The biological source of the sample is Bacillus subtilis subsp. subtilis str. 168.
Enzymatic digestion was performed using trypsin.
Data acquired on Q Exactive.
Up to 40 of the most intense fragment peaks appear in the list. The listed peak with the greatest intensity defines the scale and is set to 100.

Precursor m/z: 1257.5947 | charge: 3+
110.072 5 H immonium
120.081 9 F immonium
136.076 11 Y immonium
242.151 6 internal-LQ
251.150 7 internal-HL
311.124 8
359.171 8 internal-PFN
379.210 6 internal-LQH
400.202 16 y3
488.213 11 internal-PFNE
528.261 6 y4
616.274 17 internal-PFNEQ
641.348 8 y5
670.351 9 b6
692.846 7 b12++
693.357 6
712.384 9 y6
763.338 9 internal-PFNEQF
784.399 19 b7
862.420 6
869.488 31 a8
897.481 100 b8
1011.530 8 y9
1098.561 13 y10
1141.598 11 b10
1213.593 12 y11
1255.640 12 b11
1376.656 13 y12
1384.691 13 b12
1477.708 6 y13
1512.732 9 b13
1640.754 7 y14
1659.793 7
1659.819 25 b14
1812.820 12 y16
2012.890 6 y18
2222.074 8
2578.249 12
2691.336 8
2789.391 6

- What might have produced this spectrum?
  RALEEANLPFNEQFVAEGDYTYDSGLEALQHLM [firm]

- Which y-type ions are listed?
  y3, y4, y5, y6, y9, y10, y11, y12, y13, y14, y16 and y18.

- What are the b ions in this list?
  b6, b7, b8, b10, b11, b12, b13 and b14.

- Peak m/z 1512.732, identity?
  m/z 1512.732 is b13: the first 13 residues (RALEEANLPFNEQ), charge 1+.